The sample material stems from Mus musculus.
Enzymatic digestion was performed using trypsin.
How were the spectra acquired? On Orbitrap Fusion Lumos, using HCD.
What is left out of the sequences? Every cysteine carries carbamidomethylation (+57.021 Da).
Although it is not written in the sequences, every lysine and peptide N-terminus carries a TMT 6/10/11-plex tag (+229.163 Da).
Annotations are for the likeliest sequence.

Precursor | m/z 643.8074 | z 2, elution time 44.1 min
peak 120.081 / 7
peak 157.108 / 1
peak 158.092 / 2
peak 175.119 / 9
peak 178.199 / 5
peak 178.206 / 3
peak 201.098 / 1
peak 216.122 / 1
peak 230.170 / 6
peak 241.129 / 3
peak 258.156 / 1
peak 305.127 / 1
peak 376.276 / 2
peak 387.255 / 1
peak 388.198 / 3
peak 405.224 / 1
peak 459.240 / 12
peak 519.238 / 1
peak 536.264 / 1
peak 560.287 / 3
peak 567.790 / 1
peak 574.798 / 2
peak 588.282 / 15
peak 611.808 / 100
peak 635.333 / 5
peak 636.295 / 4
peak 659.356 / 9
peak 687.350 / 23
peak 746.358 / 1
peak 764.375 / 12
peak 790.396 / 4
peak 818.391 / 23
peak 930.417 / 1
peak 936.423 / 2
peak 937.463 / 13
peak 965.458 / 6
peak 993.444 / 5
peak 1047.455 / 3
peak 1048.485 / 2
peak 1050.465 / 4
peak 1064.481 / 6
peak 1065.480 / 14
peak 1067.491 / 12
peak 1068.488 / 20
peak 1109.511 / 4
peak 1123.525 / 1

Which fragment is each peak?
p-64^2 (611.808), b5 (687.350), b6 (818.391), b4 (588.282), a7 (937.463), b3 (459.240), y6-64 (764.375), y1 (175.119), a5 (659.356), immonium F (120.081), whole tag (230.170), b7 (965.458), y5-64 (635.333), a6 (790.396), a4 (560.287), y1-17 (158.092), y8-64 (936.423), y2-64 (258.156), y4-64 (536.264), y3-64 (405.224), y1-18 (157.108), y2-17 (305.127)

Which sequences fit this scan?
GGDEVMFM[Oxidation]R, almost certain, 99%

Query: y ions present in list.
y1.

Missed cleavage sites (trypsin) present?
Missed sites: 0.